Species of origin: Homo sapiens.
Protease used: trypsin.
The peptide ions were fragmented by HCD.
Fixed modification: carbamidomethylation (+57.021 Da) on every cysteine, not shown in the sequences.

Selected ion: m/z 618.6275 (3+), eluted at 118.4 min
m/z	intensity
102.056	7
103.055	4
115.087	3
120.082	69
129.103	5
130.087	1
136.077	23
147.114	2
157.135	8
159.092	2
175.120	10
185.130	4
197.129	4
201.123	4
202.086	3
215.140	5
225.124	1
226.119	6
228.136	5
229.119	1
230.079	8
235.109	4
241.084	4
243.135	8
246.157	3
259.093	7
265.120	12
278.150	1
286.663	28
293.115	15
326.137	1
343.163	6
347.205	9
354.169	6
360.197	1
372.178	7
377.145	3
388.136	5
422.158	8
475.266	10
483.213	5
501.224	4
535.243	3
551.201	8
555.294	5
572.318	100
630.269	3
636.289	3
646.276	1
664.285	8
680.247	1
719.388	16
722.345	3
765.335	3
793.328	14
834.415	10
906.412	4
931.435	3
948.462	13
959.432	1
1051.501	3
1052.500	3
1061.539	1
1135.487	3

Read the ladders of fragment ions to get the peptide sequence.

In neutral form, the 3+ precursor at m/z 618.6275 has a mass of 1852.861 Da.

y ions, from the C-terminus, starting at water plus a proton (19.018):
y1 175.120: +156.102 = R
y2 246.157: +71.037 = A
y3 347.205: +101.048 = T
y4 475.266: +128.061 = Q
y5 572.318: +97.052 = P
y6 719.388: +147.070 = F
y7 834.415: +115.027 = D
y8 948.462: +114.047 = N
y9 1061.539: +113.077 = L/I
Gap between the last y ion and the whole peptide (MH+): 792.33 = a stretch of undetermined residues

The b series goes from the N-terminus, and its starting value is a proton (1.007):
b2 293.115: +292.108 = possibly E + Y
b3 422.158: +129.043 = E
b4 551.201: +129.043 = E
b5 664.285: +113.084 = L/I
b6 793.328: +129.043 = E
b7 906.412: +113.084 = L/I
b9 1135.487: +229.075 = possibly D + N

Partial sequence: [gap 292.108]EELELNDFPQTAR. L = Leu or Ile.

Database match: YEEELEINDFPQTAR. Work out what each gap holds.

292.108: YE, 292.106 by calculation
The peptide's calculated mass is 1852.848 Da.

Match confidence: confident
What each peak is: 102.056 E immonium; 120.082 F immonium; 136.077 Y immonium; 175.120 y1; 215.140 internal EL-CO; 225.124 internal EL-H2O; 226.119 internal PQ; 228.136 internal IN; 230.079 internal ND; 241.084 internal EE-H2O; 243.135 internal EL; 246.157 y2; 259.093 internal EE; 265.120 a2; 278.150 y5-NH3^2; 286.663 y5^2; 293.115 b2; 343.163 internal IND; 347.205 y3; 354.169 internal EEL-H2O; 360.197 y6^2; 372.178 internal EEL; 377.145 internal NDF; 388.136 internal EEE; 422.158 b3; 475.266 y4; 501.224 internal EEEL; 551.201 b4; 555.294 y5-NH3; 572.318 y5; 636.289 a5; 646.276 b5-H2O; 664.285 b5; 719.388 y6; 765.335 a6; 793.328 b6; 834.415 y7; 906.412 b7; 931.435 y8-NH3; 948.462 y8; 1061.539 y9; 1135.487 b9